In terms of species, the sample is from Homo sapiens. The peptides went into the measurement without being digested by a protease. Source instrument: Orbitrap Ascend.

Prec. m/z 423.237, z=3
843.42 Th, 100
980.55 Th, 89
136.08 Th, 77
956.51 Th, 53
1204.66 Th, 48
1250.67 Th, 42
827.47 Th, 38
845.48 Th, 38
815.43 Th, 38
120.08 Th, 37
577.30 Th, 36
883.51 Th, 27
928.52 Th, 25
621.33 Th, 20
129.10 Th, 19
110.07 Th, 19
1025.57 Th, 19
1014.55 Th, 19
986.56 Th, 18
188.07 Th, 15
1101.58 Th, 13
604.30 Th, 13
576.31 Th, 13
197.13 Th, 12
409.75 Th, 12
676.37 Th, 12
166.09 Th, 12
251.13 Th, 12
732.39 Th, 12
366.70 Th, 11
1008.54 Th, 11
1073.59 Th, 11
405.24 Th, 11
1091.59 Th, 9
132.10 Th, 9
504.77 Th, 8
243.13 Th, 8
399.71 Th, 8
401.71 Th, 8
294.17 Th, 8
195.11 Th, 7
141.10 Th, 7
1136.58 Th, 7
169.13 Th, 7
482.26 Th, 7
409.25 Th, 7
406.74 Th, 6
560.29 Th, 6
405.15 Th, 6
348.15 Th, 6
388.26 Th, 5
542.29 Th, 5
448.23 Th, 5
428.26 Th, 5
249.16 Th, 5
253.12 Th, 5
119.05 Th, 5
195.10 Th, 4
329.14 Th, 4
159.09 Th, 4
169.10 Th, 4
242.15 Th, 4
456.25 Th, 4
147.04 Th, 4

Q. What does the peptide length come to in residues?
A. It contains 9 residues.

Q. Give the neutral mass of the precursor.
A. (m/z − 1.00728) × 3 = 1266.689 Da.

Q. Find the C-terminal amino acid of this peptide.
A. Leucine or isoleucine, written L/I.

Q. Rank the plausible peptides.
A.
1. HRFYKLYQL (prob. 99%)

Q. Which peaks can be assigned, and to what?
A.
m/z 110.07: Imm-H
m/z 120.08: Imm-F
m/z 132.10: y1+
m/z 136.08: Imm-Y
m/z 242.15: y2-H2O+
m/z 243.13: y2-NH3+
m/z 294.17: b2+
m/z 366.70: b5++
m/z 504.77: b7++
m/z 560.29: b8-NH3++
m/z 576.31: a4+
m/z 604.30: b4+
m/z 732.39: b5+
m/z 827.47: y6+
m/z 845.48: b6+
m/z 980.55: a7+
m/z 1008.54: b7+

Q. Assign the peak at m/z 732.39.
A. m/z 732.39 = b5+; the first 5 residues (HRFYK), charge 1+.